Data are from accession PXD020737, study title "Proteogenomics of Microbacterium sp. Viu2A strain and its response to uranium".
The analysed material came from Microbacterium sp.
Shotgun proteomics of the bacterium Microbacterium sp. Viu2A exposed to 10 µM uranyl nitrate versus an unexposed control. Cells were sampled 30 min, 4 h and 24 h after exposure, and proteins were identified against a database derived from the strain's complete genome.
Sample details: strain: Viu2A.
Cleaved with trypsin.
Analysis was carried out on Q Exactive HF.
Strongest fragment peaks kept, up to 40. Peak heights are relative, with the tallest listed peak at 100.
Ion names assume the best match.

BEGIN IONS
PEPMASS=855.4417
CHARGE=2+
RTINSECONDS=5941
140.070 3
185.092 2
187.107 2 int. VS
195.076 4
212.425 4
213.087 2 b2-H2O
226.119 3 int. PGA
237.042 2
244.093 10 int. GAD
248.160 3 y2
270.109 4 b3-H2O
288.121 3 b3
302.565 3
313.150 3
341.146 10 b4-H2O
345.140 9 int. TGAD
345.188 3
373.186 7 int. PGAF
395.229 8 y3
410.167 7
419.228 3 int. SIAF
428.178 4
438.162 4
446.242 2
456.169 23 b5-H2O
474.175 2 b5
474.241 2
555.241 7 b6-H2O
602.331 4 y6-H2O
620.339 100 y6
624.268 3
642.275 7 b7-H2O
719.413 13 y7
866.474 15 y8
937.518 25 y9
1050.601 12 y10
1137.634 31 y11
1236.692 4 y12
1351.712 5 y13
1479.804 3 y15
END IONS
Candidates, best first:
  ETGADVSIAFVPGAFTK 99%
PTMs: none
Molecular formula: C78H120N18O25
Mass error: +1.0 ppm
Matched intensity: 87%
Cleavages seen: 12 of 16
Precursor neutral mass: 1708.869 Da
Order not shown by the fragments: E1-T2, P12-A14, T16-K17